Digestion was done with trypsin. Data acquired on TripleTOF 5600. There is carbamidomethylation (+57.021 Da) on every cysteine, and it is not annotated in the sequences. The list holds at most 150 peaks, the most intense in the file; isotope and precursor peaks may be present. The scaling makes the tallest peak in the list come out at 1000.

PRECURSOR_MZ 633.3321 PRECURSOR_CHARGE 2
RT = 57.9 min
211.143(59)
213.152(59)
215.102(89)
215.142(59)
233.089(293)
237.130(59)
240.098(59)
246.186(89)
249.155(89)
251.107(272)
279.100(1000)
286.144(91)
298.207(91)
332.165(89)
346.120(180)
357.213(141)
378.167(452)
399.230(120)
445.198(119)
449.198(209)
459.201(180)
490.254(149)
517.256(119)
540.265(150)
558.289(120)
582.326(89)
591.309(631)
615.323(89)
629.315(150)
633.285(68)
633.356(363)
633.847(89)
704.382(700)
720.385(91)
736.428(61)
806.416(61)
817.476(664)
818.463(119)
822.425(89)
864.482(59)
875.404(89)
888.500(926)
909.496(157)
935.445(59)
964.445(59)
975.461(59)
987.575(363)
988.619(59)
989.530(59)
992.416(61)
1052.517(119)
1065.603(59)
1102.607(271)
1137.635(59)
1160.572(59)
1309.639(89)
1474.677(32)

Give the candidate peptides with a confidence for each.
YDVALITDEVK
How sure: 0.99
Could also be: nothing close

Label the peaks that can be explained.
279.10 b2; 888.50 y8; 704.38 y6; 817.48 y7; 591.31 y5; 378.17 b3; 987.58 y9; 251.11 a2; 1102.61 y10; 449.20 b4; 490.25 y4; 357.21 y3-H2O; 399.23 internal-DVAL; 445.20 internal-TDEV; 286.14 internal-DVA; 215.10 internal-DV; 246.19 y2; 215.14 internal-IT